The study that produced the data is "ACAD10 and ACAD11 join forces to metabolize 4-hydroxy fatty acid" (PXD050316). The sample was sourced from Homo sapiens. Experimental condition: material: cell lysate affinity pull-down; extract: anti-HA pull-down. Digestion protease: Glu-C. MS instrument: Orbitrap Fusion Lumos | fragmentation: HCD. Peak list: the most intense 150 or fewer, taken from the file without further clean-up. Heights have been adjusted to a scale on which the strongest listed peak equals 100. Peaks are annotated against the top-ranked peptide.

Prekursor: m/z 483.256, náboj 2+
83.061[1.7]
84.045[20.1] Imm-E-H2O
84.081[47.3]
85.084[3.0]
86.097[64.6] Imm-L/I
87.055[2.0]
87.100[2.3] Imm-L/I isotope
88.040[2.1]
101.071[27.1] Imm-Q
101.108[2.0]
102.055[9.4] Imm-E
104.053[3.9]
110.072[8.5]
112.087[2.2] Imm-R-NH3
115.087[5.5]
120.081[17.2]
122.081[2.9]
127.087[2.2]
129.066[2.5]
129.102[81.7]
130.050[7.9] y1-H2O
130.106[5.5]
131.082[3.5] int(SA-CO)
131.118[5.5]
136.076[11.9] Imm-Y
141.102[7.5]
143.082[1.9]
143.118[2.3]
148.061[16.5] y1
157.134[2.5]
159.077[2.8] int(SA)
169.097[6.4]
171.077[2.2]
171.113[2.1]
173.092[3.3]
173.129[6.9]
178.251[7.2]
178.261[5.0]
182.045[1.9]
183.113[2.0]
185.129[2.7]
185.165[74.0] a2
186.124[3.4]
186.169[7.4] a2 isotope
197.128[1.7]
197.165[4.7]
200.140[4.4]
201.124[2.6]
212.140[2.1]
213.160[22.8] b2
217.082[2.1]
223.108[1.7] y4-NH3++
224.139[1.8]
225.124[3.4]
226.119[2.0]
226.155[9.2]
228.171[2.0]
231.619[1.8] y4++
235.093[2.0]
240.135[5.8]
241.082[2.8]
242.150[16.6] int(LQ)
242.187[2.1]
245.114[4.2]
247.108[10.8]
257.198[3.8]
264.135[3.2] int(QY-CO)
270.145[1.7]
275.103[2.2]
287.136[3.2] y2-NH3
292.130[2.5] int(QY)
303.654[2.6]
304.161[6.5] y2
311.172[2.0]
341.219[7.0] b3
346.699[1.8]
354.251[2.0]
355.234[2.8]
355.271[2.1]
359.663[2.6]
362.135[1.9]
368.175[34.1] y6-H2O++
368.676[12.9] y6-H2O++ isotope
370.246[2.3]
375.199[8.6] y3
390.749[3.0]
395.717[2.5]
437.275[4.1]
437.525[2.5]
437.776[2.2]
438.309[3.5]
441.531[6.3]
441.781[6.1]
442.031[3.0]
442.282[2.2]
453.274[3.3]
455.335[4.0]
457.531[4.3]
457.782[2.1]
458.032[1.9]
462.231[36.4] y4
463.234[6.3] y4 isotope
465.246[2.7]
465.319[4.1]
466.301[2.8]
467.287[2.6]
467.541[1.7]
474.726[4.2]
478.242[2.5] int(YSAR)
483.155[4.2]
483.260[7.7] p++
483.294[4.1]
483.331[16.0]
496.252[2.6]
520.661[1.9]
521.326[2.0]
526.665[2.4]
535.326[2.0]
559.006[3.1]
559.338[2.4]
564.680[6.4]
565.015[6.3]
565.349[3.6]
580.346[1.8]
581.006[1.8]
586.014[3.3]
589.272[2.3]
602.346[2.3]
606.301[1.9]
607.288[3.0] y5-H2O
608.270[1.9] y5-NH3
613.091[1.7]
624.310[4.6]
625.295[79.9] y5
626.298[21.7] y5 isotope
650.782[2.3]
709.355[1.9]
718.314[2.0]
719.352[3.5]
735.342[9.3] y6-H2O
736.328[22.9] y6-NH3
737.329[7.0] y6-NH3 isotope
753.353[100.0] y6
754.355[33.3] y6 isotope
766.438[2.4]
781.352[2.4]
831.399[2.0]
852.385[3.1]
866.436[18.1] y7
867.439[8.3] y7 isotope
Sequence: VLQYSARE
Est. probability: 0.99
Mods: none; Calculated mass: 964.4978 Da; Intensity explained: 59%; Protein: NADH dehydrogenase [ubiquinone] 1 alpha subcomplex subunit 10, mitochondrial (NDUFA10, O95299); Organism: Homo sapiens; Measured neutral mass: 964.497 Da; Residues whose order the peaks leave open: none